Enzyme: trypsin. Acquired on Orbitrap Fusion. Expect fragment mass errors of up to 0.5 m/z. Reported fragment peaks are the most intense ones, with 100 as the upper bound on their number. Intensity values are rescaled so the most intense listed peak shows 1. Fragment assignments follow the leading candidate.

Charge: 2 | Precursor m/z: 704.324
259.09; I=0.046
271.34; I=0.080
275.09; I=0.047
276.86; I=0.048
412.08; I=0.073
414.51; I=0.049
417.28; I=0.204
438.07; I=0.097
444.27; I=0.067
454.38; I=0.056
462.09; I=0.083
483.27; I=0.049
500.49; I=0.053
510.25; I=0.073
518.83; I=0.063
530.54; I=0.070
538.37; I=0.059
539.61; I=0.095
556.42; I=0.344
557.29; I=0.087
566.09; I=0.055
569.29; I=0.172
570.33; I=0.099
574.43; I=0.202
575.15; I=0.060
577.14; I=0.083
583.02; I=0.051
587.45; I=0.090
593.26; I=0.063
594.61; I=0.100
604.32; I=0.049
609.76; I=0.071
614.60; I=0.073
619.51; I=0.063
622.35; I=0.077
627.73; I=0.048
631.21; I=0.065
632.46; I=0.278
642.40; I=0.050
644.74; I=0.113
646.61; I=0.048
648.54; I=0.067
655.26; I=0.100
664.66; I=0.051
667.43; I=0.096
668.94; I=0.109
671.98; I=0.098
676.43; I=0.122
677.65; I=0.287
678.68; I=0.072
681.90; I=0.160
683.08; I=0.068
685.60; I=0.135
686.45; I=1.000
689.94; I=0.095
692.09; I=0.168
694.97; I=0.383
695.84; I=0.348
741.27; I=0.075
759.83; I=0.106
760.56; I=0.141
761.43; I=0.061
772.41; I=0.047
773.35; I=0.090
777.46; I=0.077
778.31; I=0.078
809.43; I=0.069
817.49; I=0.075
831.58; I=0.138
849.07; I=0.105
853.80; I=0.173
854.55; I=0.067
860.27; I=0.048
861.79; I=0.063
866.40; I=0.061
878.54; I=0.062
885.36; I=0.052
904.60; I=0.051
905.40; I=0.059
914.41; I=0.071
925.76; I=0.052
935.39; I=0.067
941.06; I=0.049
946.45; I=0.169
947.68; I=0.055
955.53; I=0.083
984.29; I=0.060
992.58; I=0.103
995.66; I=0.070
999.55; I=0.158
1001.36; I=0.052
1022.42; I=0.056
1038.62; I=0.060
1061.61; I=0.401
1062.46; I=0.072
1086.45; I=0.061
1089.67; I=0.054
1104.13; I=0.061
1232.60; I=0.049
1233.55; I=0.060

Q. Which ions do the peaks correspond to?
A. 417.28 is y3; 530.54 is y4; 760.56 is y6; 831.58 is y7; 946.45 is y8; 1061.61 is y9; 632.46 is y11++; 462.09 is b5; 577.14 is b6; 777.46 is b8; 878.54 is b9; 1233.55 is b12; 444.27 is b5-H2O; 694.97 is parent-H2O++; 761.43 is y6 iso1; 1062.46 is y9 iso1

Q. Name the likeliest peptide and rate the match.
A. GSAMDDAETILER (prob. 99%)

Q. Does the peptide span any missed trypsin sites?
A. Zero.

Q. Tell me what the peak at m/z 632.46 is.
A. At m/z 632.46: y11++, corresponding to the last 11 residues (AMDDAETILER), charge 2+.